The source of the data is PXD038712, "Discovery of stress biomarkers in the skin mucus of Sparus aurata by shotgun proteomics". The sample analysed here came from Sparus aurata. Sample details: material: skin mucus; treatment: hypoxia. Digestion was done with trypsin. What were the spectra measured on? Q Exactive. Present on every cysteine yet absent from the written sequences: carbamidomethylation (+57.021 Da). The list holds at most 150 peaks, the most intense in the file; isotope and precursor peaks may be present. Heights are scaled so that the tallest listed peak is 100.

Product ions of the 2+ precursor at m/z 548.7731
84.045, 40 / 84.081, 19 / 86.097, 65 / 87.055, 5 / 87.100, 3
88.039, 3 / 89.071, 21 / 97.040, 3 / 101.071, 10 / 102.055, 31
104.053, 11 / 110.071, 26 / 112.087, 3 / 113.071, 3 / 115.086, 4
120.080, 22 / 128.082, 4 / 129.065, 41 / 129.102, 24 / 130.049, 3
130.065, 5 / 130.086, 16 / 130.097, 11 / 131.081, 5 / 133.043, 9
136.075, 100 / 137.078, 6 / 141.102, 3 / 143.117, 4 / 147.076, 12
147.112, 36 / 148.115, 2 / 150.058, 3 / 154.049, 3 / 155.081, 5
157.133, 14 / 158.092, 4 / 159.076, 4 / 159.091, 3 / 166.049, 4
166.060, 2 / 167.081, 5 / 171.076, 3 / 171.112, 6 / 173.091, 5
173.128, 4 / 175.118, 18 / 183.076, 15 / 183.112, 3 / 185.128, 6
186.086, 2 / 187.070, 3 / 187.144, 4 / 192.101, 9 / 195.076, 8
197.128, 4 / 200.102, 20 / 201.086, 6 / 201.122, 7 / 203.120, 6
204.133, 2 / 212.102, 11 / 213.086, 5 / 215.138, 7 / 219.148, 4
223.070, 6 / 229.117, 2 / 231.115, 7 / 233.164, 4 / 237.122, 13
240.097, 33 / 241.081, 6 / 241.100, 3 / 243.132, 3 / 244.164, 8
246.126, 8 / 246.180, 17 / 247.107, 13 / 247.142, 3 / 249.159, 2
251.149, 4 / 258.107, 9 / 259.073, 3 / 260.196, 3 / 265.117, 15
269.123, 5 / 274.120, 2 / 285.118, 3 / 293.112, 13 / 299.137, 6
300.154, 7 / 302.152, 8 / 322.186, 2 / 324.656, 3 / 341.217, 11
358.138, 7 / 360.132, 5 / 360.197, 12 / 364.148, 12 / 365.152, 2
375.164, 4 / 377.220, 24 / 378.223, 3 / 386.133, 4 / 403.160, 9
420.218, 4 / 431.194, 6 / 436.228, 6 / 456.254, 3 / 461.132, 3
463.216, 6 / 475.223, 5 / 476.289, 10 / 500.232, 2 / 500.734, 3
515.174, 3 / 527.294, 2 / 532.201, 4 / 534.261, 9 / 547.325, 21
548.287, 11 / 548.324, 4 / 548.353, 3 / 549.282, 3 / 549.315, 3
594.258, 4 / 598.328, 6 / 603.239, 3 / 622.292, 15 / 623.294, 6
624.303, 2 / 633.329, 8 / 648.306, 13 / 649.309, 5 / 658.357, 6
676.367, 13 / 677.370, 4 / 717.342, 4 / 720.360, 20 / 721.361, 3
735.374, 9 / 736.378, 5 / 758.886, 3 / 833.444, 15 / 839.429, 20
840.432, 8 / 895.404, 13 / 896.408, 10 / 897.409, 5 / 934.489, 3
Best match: EQYEAVMVK (confident)
Calculated monoisotopic mass: 1095.5270 Da
Intensity explained: 38%
Species: Sparus aurata
Measured neutral mass: 1095.532 Da
Peaks accounted for:
| m/z | ion |
|---|---|
| 136.075 | immonium Y |
| 84.045 | immonium E-18 |
| 147.112 | y1 |
| 240.097 | b2-18 |
| 102.055 | a1 |
| 129.102 | y1-18 |
| 377.220 | y3 |
| 839.429 | y7 |
| 84.081 | immonium K-17 |
| 246.180 | y2 |
| 130.086 | y1-17 |
| 676.367 | y6 |
| 364.148 | int YEA |
| 360.197 | y3-17 |
| 104.053 | immonium M |
| 476.289 | y4 |
| 101.071 | immonium Q |
| 258.107 | b2 |
| 403.160 | b3-18 |
| 302.152 | int AVM |
| 840.432 | y7 M+1 |
| 300.154 | int EAV |
| 431.194 | int EAVM |
| 241.081 | b2-17 |
| 137.078 | immonium Y M+1 |
| 463.216 | int YEAV |
| 658.357 | y6-18 |
| 677.370 | y6 M+1 |
| 532.201 | b4-18 |
| 420.218 | y7(2+) |
| 378.223 | y3 M+1 |
| 241.100 | b2-18 M+1 |
| 603.239 | b5-18 |
| 365.152 | int YEA M+1 |
| 148.115 | y1 M+1 |
Further peaks fit a co-eluting peptide: YTLSVNTSGR/2 at m/z 549.28, with y1 175.118, b2 265.117, y5 534.261, y6 633.329, y7 720.360, y8 833.444, y9 934.489